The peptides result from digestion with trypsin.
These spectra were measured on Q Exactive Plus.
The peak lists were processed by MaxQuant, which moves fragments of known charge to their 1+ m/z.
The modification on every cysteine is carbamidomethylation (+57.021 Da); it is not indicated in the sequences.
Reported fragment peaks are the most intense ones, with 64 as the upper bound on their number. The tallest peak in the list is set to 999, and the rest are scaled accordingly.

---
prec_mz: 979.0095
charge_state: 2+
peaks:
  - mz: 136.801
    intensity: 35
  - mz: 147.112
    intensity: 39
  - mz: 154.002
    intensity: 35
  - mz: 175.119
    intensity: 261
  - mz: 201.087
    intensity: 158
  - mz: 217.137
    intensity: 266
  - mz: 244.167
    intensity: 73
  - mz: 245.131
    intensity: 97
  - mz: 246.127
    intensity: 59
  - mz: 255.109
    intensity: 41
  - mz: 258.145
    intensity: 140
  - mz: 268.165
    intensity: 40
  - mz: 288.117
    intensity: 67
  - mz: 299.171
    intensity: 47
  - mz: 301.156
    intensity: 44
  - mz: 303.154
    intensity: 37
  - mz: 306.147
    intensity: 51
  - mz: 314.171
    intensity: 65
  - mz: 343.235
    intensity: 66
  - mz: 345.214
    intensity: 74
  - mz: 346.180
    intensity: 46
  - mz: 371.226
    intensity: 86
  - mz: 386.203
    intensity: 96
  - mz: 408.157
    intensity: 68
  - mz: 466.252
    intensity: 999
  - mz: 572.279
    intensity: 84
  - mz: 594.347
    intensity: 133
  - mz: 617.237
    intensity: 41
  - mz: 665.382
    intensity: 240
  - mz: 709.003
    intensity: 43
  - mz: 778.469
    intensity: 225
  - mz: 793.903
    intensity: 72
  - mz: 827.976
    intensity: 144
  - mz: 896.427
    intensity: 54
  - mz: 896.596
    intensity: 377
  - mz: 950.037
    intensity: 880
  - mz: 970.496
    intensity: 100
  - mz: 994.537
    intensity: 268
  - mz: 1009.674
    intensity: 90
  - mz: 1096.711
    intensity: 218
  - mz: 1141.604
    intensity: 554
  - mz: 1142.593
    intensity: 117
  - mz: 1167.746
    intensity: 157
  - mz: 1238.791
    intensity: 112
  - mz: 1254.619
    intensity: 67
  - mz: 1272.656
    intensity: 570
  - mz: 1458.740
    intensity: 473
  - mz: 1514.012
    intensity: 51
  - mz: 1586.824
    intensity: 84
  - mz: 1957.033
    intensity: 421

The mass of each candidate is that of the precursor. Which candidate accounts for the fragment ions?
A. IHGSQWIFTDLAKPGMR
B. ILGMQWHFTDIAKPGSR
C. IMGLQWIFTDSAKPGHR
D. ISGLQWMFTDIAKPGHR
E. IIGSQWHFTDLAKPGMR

D (ISGLQWMFTDIAKPGHR). b and y ions with a match: 1 for A, 1 for B, 5 for C, 12 for D and 5 for E.

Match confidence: 99%
Assigned peaks: y(4) = 466.252, y(11) = 1272.656, y(10) = 1141.604, y(12) = 1458.740, y(9) = 994.537, y(1) = 175.119, y(6) = 665.382, y(7) = 778.469, b(3) = 258.145, y(5) = 594.347, p-NH3(2+) = 970.496, int SGLQ = 386.203, b(4) = 371.226, y(13)(2+) = 793.903, y(11)-H2O = 1254.619, a(4) = 343.235, int GLQ = 299.171